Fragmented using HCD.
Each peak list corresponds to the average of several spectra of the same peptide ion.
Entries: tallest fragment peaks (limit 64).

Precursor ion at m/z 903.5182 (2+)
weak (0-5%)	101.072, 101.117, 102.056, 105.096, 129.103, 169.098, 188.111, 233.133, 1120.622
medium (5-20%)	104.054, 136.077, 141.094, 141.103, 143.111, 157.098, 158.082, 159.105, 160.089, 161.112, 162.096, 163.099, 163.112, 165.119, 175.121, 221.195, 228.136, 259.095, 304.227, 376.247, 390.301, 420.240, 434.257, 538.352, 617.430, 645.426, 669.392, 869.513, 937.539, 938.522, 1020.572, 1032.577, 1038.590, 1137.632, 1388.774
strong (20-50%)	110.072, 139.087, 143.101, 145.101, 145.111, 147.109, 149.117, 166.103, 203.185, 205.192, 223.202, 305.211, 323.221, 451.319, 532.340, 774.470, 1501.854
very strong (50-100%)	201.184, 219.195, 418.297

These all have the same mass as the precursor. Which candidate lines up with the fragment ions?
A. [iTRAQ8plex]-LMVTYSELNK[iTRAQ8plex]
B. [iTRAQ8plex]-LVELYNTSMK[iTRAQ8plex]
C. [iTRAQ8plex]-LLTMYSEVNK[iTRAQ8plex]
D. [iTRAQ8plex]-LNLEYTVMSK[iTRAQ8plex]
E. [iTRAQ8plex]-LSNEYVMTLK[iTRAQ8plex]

Answer: D
Matched b and y ion counts: 3 for A, 5 for B, 3 for C, 12 for D and 3 for E.

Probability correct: 0.99
Fragment matches: immonium E at 102.056, immonium M at 104.054, immonium Y at 136.077, tag ion at 305.211, a1 at 390.301, b1 at 418.297, y1 at 451.319, b2 at 532.340, y2 at 538.352, a3 at 617.430, b3 at 645.426, y3 at 669.392, b4 at 774.470, y5 at 869.513, b5 at 937.539, b6-H2O at 1020.572, y6 at 1032.577, b6 at 1038.590, b7-NH3 at 1120.622, b7 at 1137.632